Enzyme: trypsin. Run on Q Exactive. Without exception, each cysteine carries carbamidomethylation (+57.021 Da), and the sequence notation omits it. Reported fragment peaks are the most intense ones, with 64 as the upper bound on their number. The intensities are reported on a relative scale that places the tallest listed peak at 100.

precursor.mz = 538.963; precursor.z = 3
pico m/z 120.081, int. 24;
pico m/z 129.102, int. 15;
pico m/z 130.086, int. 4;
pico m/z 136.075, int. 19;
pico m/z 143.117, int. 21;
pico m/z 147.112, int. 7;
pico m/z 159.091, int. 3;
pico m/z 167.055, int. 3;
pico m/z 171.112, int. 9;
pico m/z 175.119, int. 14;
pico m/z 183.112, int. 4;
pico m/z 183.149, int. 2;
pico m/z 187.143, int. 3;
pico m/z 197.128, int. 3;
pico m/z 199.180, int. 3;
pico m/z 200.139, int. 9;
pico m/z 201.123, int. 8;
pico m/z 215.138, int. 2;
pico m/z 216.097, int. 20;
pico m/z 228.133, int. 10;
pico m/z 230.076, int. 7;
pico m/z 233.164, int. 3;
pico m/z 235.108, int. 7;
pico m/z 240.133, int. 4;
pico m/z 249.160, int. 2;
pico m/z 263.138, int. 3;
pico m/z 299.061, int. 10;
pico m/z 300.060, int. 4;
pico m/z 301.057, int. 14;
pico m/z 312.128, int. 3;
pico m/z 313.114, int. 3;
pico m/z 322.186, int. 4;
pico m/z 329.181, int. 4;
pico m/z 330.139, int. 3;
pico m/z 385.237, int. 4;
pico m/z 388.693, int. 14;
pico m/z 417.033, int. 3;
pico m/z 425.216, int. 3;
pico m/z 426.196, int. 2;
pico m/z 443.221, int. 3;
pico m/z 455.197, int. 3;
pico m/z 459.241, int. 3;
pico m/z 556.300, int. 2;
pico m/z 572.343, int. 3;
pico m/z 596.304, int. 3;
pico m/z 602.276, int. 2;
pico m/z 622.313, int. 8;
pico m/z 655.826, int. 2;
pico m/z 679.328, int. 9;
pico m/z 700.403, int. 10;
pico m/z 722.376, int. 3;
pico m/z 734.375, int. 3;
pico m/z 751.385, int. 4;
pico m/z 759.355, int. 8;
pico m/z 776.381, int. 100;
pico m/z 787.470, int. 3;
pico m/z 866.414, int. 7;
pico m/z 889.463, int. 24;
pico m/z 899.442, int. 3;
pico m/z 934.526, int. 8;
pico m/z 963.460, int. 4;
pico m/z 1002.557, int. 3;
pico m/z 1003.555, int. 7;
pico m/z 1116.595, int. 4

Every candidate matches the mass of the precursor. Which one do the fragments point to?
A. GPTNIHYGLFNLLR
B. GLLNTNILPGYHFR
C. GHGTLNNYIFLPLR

B

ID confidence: 99%
Interpreted peaks: 120.081 (immonium F), 136.075 (immonium Y), 143.117 (a2), 171.112 (b2), 175.119 (y1), 200.139 (int. LN-CO), 216.097 (int. NT), 228.133 (int. LN), 312.128 (int. NTN-H2O), 322.186 (y2), 329.181 (int. LNT), 330.139 (int. NTN), 388.693 (y6++), 443.221 (int. LNTN), 459.241 (y3), 596.304 (b6-NH3), 622.313 (y4), 679.328 (y5), 759.355 (y6-NH3), 776.381 (y6), 889.463 (y7), 1002.557 (y8), 1116.595 (y9)